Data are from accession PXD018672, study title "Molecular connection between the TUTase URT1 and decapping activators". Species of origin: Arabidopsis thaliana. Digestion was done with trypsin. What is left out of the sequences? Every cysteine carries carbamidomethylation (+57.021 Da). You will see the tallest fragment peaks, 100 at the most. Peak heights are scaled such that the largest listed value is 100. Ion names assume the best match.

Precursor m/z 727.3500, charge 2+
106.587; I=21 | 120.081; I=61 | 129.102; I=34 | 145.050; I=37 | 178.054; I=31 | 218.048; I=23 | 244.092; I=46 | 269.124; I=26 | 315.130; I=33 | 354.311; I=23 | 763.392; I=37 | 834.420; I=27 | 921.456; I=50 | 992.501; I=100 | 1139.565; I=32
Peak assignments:
y7 763.392
y8 +A 834.420
y9 +S 921.456
y10 +A 992.501
y11 +F 1139.565
b2 +EN 244.092
b3 +A 315.130
y1-H2O 129.102
F immonium 120.081
Peptide: ENAFASASADNTKK [fairly confident, 90%]
Modifications: none
Precursor mass error: +0.7 ppm
Backbone bonds with an ion: 6 of 13
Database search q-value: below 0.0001
Observed mass: 1452.685 Da